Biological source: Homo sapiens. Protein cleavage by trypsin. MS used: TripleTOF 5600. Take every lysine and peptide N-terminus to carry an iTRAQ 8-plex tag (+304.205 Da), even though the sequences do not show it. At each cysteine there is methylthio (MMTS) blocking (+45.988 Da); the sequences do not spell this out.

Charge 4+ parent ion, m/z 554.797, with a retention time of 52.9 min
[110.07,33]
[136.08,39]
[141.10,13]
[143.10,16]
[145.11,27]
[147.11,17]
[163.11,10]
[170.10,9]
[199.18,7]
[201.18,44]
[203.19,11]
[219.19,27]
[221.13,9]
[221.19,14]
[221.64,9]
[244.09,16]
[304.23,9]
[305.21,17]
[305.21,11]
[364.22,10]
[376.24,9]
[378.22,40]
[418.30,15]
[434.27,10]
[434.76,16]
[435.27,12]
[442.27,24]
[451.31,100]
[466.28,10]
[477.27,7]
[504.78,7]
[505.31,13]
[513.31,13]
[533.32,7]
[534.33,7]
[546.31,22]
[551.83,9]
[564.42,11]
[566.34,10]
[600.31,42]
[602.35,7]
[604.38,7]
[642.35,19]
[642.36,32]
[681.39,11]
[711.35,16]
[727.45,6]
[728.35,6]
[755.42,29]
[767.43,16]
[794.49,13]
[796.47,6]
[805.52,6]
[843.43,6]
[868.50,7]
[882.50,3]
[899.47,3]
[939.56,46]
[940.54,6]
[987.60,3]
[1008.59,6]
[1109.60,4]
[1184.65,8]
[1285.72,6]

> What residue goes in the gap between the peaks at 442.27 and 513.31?
That is a gap of 71.04, so it matches alanine (A) (residue mass 71.04).

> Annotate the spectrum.
451.31: y1 | 600.31: y2 | 442.27: b1 | 221.64: b1²⁺ | 513.31: b2 | 642.35: b3 | 378.22: b4²⁺ | 434.76: b5²⁺ | 939.56: b6 | 711.35: y3-NH3 | 843.43: y12-H2O²⁺ | 1008.59: b7-H2O | 1109.60: b8-H2O | 110.07: imm. H

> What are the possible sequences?
#1 HAELIASTFVDQCK, probability 99%

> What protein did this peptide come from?
Ataxin-10 (ATXN10, Q9UBB4), residues 271 to 284.

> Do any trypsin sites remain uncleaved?
Count: 0.